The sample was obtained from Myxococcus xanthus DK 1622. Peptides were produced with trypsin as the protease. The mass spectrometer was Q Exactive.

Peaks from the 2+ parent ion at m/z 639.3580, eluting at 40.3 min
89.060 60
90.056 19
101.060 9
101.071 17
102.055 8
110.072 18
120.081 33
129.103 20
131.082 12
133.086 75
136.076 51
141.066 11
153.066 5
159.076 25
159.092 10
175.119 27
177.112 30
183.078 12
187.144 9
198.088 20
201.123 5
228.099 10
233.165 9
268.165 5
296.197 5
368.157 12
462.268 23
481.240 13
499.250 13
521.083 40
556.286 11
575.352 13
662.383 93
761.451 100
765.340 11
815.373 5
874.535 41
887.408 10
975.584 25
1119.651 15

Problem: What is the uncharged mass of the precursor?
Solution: Multiplying (m/z − 1.00728) by 2 gives a neutral mass of 1276.701 Da.

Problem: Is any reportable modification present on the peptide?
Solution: No modification to report.

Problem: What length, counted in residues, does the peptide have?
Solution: Residues: 13.

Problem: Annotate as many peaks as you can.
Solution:
175.119,y1+
462.268,y4+
575.352,y5+
662.383,y6+
761.451,y7+
874.535,y8+
975.584,y9+
159.076,b2+
141.066,b2-H2O+
198.088,b3-H2O+
499.250,b6-H2O+
131.082,a2+
201.123,internal SL

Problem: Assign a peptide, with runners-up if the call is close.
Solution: GTGSTLVSLSLSR
Est. probability: 99%
Lower-ranked matches: n/a

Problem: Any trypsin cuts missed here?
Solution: Missed sites: 0.

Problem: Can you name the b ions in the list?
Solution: b2.